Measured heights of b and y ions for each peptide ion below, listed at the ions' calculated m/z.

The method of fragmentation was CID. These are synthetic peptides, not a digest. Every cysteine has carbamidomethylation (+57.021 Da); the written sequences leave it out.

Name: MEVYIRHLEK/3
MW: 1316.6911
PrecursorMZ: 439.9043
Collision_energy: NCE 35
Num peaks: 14
147.113 2 y1
261.090 24 b2
263.653 1 y4++
341.703 1 y5++
360.159 3 b3
389.239 1 y3
398.245 2 y6++
465.237 2 b7++
479.777 14 y7++
521.779 3 b8++
526.298 1 y4
529.311 100 y8++
586.300 13 b9++
593.833 96 y9++

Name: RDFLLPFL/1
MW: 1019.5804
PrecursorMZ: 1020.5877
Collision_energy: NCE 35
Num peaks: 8
376.223 28 y3
419.204 14 b3
489.307 11 y4
532.288 37 b4
645.372 100 b5
742.425 8 b6
749.460 1 y6
889.493 64 b7

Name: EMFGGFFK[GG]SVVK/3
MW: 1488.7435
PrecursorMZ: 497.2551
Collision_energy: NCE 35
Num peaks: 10
246.181 4 y2
337.713 11 y5++
345.250 2 y3
411.248 26 y6++
432.282 15 y4
513.293 9 y8++
541.803 100 y9++
615.338 49 y10++
622.792 2 b10++
816.339 1 b7

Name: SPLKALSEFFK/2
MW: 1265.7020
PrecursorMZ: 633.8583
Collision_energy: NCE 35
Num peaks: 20
185.092 1 b2
294.181 7 y2
298.176 14 b3
426.271 13 b4
441.250 16 y3
485.274 13 y8++
497.308 14 b5
541.816 28 y9++
570.292 6 y4
590.342 21 y10++
610.392 15 b6
657.324 24 y5
697.424 4 b7
770.408 38 y6
826.467 12 b8
841.445 100 y7
969.540 47 y8
973.535 14 b9
1082.625 13 y9
1120.604 16 b10

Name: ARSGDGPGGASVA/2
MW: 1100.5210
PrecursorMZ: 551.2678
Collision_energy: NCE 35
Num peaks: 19
189.123 2 y2
228.146 2 b2
276.155 2 y3
315.178 1 b3
404.214 3 y5
413.694 6 b10++
457.210 11 b11++
461.235 2 y6
487.226 7 b5
506.744 100 b12++
515.749 8 y12++
544.247 2 b6
615.310 5 y8
641.300 1 b7
698.322 4 b8
755.343 4 b9
826.380 12 b10
874.390 3 y11
913.412 11 b11

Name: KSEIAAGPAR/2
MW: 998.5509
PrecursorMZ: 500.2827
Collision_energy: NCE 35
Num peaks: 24
175.119 8 y1
216.134 7 b2
246.156 1 y2
300.671 2 b6++
328.198 6 y7++
329.182 3 b7++
343.209 8 y3
345.177 5 b3
377.708 3 b8++
392.719 2 y8++
400.230 34 y4
413.227 4 b9++
436.235 7 y9++
458.261 16 b4
471.267 39 y5
529.298 12 b5
542.305 56 y6
600.335 15 b6
655.389 33 y7
657.357 4 b7
754.409 1 b8
784.431 32 y8
825.446 7 b9
871.463 100 y9

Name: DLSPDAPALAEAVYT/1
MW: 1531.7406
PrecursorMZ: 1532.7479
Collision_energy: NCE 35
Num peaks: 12
766.398 1 y7
767.357 4 b8
880.441 11 b9
934.488 15 y9
951.478 12 b10
1005.525 5 y10
1080.521 12 b11
1151.558 20 b12
1217.605 30 y12
1250.626 100 b13
1304.637 12 y13
1413.690 79 b14

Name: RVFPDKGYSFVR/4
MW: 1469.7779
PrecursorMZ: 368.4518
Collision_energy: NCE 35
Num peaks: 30
137.597 1 y2++
175.119 9 y1
202.126 10 b3++
211.132 10 y3++
250.653 2 b4++
254.648 5 y4++
256.177 55 b2
274.187 64 y2
286.161 3 y7+++
308.166 3 b5++
321.840 5 b8+++
324.503 5 y8+++
336.179 6 y5++
350.850 76 b9+++
356.854 96 y9+++
399.873 17 b10+++
403.245 39 b3
405.877 7 y10+++
421.256 24 y3
428.737 5 y7++
432.896 8 b11+++
438.900 2 y11+++
482.256 21 b8++
486.251 16 y8++
500.298 2 b4
508.288 3 y4
525.772 73 b9++
534.777 100 y9++
599.306 8 b10++
608.311 1 y10++

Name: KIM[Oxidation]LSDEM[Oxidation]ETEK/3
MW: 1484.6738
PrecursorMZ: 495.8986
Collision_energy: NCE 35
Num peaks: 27
147.113 11 y1
195.114 3 b3++
242.186 8 b2
251.657 3 b4++
276.155 19 y2
295.173 57 b5++
327.144 43 y5++
352.686 16 b6++
377.203 43 y3
389.222 73 b3
391.665 70 y6++
417.207 59 b7++
449.179 62 y7++
502.306 57 b4
506.246 86 y4
549.237 51 y9++
555.246 30 b9++
589.338 54 b5
605.770 24 b10++
622.755 16 y10++
653.281 100 y5
670.291 57 b11++
679.297 14 y11++
704.365 73 b6
782.324 30 y6
833.407 24 b7
897.351 30 y7

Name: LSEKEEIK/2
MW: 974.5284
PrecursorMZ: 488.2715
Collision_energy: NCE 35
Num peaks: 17
147.113 12 y1
201.123 11 b2
259.645 1 y4++
260.197 46 y2
323.692 1 y5++
330.166 3 b3
388.213 11 y6++
389.239 11 y3
431.729 100 y7++
458.261 6 b4
518.282 20 y4
587.304 12 b5
646.377 32 y5
716.346 70 b6
775.420 44 y6
829.430 58 b7
862.452 29 y7